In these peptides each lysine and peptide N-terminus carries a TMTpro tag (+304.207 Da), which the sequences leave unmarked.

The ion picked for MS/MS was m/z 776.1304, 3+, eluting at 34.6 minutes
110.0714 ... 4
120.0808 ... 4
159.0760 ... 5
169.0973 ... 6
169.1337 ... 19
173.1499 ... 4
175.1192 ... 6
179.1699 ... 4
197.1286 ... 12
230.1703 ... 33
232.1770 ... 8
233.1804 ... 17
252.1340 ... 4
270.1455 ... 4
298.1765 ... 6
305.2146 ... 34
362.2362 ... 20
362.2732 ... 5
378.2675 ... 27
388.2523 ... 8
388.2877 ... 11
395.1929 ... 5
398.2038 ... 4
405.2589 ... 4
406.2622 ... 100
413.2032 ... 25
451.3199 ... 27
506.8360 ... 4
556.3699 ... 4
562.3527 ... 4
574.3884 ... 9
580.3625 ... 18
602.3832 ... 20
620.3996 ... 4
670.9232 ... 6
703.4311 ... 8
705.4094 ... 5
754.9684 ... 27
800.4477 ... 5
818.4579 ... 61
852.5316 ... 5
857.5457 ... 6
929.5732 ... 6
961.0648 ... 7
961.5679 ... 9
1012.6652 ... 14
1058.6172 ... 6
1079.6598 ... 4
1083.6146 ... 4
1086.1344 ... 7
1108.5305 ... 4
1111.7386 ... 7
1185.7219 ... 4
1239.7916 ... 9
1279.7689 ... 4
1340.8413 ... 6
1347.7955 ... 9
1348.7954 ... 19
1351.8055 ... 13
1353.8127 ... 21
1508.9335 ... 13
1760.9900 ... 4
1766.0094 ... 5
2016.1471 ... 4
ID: TPVTDPATGAVKEK
Match probability: 99%
Other contenders: none
Calculated mass: 2325.3725 Da; Error: -1.4 ppm; Share of listed intensity explained: 66%; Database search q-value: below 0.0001; Protein: Very long-chain specific acyl-CoA dehydrogenase, mitochondrial (ACADVL, P49748); Residues: 265-278; Species: Homo sapiens
Fragment matches: b1 at 406.2622; b5 at 818.4579; cleaved tag at 305.2146; y1 at 451.3199; y9²⁺ at 754.9684; a1 at 378.2675; internal-PVTD at 413.2032; b3 at 602.3832; internal-PV-CO at 169.1337; y2 at 580.3625; y3 at 1012.6652; y9 at 1508.9335; internal-PV at 197.1286; y6 at 1239.7916; y13²⁺ M+1 at 961.5679; a3 at 574.3884; b4 at 703.4311; y4 at 1111.7386; y13²⁺ at 961.0648; y7²⁺ at 670.9232; y7 at 1340.8413; internal-PA at 169.0973; internal-PVT at 298.1765; b5-H2O at 800.4477; internal-TG at 159.0760; y6²⁺ at 620.3996; y4²⁺ at 556.3699; internal-PATGA at 398.2038; y3²⁺ at 506.8360; y2-H2O at 562.3527; internal-PAT-H2O at 252.1340; internal-PAT at 270.1455

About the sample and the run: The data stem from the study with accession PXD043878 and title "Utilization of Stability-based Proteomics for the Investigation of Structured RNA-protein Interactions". Source organism: Homo sapiens. Sample details: strain: LNCaP; material: nuclear lysate. Digested with trypsin. Acquisition details: instrument Orbitrap Exploris 480, fragmentation HCD.